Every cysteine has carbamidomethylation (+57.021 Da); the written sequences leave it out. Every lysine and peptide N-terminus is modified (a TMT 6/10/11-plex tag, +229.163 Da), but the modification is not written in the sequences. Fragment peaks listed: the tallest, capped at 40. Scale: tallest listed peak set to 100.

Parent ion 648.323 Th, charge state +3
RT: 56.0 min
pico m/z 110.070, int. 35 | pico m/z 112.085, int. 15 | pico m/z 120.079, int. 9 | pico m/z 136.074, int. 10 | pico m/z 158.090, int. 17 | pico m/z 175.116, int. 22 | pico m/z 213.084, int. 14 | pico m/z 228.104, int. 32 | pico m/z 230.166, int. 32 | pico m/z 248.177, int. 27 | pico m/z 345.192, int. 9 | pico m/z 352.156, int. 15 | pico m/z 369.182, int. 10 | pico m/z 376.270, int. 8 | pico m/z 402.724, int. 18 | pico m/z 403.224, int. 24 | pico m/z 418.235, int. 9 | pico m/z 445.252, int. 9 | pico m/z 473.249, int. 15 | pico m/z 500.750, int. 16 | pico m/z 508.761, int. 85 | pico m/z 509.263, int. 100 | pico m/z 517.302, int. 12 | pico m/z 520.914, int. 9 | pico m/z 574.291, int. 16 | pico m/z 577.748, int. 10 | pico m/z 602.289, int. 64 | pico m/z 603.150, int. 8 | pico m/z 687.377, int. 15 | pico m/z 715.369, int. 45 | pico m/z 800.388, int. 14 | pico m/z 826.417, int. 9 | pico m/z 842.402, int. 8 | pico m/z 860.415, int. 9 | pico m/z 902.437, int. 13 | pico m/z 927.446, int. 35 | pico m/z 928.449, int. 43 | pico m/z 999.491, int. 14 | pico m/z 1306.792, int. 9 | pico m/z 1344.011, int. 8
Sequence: DGAELPDPDRMVVSGR
Conf.: secure
PTMs: only the fixed ones | Chemical formula: C78[13C]4H136N23[15N]O28S | Monoisotopic mass: 1941.9781 Da | Share of listed intensity explained: 65% | Backbone bonds with an ion: 9 of 15 | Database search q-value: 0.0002 | Source protein: Cell adhesion molecule 2 (Cadm2, Q8BLQ9) | Residues: 264-279 | Species: Mus musculus | Measured neutral mass: 1941.947 Da | Order not fixed by the main ion series: G2-A3, P6-D7, P8-D9, R10-M11, V13-G15
Fragment matches: 175.116 y1 | 418.235 y4 | 517.302 y5 | 402.724 y7++ | 508.761 y9++ | 345.192 b1 | 473.249 b3 | 602.289 b4 | 715.369 b5 | 927.446 b7 | 158.090 y1-NH3 | 902.437 y8-NH3 | 999.491 y9-NH3 | 445.252 a3 | 574.291 a4 | 687.377 a5 | 213.084 internal PD | 369.182 internal PDR | 112.085 imm. R-NH3 | 230.166 tag ion | 509.263 y9++ M+1

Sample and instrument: Sample origin: Mus musculus. The study tests whether sitagliptin, an antidiabetic drug, reduces L-dopa-induced dyskinesia in a mouse model of Parkinson's disease made by unilateral 6-OHDA lesion. Lesioned mice received L-dopa with vehicle or with sitagliptin for 11 days, and striatal proteomes were compared by TMT 11-plex labelling with high-pH fractionation. The sample: run type: fraction series; material: striatum; mixed conditions: vehicle + L-dopa and sitagliptin + L-dopa; fraction: fraction 03. Enzyme: trypsin. MS/MS on Orbitrap Exploris 240, fragmentation by HCD.